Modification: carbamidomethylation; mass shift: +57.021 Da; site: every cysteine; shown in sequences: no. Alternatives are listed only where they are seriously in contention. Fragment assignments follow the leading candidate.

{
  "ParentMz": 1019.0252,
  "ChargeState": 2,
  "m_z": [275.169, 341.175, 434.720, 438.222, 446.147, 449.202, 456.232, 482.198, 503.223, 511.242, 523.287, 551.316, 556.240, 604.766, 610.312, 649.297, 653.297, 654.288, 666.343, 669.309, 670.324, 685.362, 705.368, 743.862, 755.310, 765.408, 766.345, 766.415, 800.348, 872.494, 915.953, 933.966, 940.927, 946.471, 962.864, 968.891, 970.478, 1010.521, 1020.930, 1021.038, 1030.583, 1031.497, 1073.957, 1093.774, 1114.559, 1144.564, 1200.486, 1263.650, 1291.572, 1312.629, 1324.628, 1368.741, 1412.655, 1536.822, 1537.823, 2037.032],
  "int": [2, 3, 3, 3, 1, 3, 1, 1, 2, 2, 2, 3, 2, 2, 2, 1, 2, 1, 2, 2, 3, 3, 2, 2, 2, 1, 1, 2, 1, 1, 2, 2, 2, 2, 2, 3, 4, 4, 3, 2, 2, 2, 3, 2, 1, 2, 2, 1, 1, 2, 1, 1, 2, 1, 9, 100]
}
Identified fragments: {"2037.032": "precursor", "551.316": "y4", "743.862": "b14(2+)", "275.169": "y2", "666.343": "y5", "933.966": "y16(2+)", "1144.564": "b11", "669.309": "b7", "765.408": "y6", "1536.822": "y13"}
Leading candidate: LGQSDPAPLQHQVDIYQK
Match probability: 90%
Next best: n/a
Modified residues: none | Theoretical neutral mass: 2036.0327 Da | Bonds covered: 8 of 17 | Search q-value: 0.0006 | Measured neutral mass: 2036.036 Da

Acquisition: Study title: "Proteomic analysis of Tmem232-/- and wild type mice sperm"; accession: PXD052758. The analysed material came from Mus musculus. Sample details: material: sperm from caudal epididymis; time: 8 weeks old; multiplexed genotypes: Tmem232 knockout and wild type. The protease used was trypsin. The instrument used was timsTOF Pro. The software merged each recognised isotope cluster into one peak at charge 1.